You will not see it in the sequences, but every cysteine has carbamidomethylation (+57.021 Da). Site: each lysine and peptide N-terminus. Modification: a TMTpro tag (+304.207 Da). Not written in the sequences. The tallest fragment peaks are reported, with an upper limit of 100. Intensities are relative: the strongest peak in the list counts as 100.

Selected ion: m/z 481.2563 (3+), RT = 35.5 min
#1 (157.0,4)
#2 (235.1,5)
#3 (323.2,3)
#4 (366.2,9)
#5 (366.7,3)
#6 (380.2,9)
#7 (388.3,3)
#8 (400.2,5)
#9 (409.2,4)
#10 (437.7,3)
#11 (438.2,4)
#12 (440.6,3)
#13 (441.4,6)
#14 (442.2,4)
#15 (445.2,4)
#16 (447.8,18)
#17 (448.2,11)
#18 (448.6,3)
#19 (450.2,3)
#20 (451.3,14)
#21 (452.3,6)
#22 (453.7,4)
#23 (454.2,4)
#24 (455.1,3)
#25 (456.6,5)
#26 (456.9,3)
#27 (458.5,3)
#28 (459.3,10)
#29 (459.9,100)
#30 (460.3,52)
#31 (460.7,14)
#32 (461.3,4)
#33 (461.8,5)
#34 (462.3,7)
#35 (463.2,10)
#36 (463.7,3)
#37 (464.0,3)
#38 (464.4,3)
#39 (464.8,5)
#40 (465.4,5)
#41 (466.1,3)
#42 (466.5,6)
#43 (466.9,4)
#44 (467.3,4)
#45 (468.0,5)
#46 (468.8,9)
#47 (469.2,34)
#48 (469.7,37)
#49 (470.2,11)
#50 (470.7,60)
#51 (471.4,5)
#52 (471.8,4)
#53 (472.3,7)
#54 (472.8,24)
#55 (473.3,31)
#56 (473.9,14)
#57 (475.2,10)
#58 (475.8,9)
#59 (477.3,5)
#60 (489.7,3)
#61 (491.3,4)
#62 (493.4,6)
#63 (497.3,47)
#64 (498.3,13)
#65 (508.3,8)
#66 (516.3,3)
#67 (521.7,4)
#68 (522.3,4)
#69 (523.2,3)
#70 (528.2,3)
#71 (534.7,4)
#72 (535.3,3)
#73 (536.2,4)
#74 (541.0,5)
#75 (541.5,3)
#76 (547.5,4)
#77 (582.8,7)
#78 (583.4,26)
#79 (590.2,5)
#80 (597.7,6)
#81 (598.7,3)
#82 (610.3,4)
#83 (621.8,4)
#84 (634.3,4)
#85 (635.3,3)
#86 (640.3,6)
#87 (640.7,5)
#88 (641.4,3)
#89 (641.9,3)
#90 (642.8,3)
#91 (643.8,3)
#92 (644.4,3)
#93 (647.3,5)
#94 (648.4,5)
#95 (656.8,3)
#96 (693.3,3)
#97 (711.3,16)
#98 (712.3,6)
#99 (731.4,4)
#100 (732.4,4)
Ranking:
  M(+15.99)ASTPHPPGAR [99%]
Precursor mass error: +0.2 ppm | Neutral mass: 1440.747 Da | Order not fixed by the main ion series: M1-A2, P5-H6, P8-R11
Annotated peaks:
* 366.2 = y7++
* 400.2 = y4
* 451.3 = y9-H2O++
* 459.9 = y9++
* 473.3 = b6++
* 475.2 = parent-H2O+++
* 497.3 = y5
* 498.3 = y5 13C
* 610.3 = b3
* 711.3 = b4
* 712.3 = b4 13C
* 731.4 = y7

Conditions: Origin (species): Macaca mulatta. Enzyme: trypsin. Acquisition was done on Orbitrap Fusion. Low-resolution MS/MS; allow 0.5 m/z on fragment masses.